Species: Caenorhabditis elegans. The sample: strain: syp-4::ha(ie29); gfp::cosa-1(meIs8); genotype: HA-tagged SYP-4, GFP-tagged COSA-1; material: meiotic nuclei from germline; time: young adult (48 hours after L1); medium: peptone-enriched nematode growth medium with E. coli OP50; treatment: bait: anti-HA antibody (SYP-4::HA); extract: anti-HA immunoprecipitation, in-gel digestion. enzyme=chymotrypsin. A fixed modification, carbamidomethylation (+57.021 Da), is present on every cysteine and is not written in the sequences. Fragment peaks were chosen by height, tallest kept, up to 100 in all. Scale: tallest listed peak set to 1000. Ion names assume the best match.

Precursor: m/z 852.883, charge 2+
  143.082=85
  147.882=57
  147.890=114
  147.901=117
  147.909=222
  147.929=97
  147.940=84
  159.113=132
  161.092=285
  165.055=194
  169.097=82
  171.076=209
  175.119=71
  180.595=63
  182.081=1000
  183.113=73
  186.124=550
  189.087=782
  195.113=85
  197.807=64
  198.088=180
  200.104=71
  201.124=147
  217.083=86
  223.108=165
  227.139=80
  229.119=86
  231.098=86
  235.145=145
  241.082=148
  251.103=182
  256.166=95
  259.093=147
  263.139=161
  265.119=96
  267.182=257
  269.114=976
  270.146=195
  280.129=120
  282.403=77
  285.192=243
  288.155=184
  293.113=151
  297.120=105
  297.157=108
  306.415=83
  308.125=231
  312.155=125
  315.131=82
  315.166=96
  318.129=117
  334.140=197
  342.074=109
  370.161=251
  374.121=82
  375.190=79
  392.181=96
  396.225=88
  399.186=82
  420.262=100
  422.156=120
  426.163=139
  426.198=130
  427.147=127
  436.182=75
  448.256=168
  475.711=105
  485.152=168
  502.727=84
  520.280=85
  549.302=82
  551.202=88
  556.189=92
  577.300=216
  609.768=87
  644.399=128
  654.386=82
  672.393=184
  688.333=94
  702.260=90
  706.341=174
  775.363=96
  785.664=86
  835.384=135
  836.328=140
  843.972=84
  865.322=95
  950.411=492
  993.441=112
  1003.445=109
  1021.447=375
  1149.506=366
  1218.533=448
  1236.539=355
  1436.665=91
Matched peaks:
182.081: y1
269.114: y2
370.161: y3
186.124: b2
285.192: b3
448.256: b4
577.300: b5
706.341: b6
835.384: b7
950.411: b8
475.711: b8++
1021.447: b9
1149.506: b10
1236.539: b11
1436.665: b13
251.103: y2-H2O
169.097: b2-NH3
267.182: b3-H2O
688.333: b6-H2O
1003.445: b9-H2O
1218.533: b11-H2O
609.768: b11-H2O++
420.262: a4
549.302: a5
161.092: int(TS-CO)
171.076: int(TS-H2O)
183.113: int(VT-H2O)
189.087: int(TS)
200.104: int(AQ)
201.124: int(VT)
231.098: int(EE-CO)
235.145: int(VY-CO)
241.082: int(EE-H2O)
259.093: int(EE)
263.139: int(VY)
265.119: int(YE-CO)
270.146: int(SVT-H2O)
288.155: int(SVT)
293.113: int(YE)
297.157: int(QSV-H2O)
315.131: int(DAQ)
315.166: int(QSV)
374.121: int(EED)
375.190: int(SVTS)
392.181: int(VYE)
422.156: int(YEE)
520.280: int(KVYE)
551.202: int(YEEE)
Rank 1: GKVYEEEDAQSVTSY
Certainty: 0.99
Chemical formula: C73H109N17O30
Cleavages seen: 13 of 14
Protein match: Mitochondrial scaffolding protein 1 (mics-1, Q22638)
Position in protein: 197-211
Organism: Caenorhabditis elegans
Precursor neutral mass: 1703.751 Da
Residues the ladder does not order: G1-K2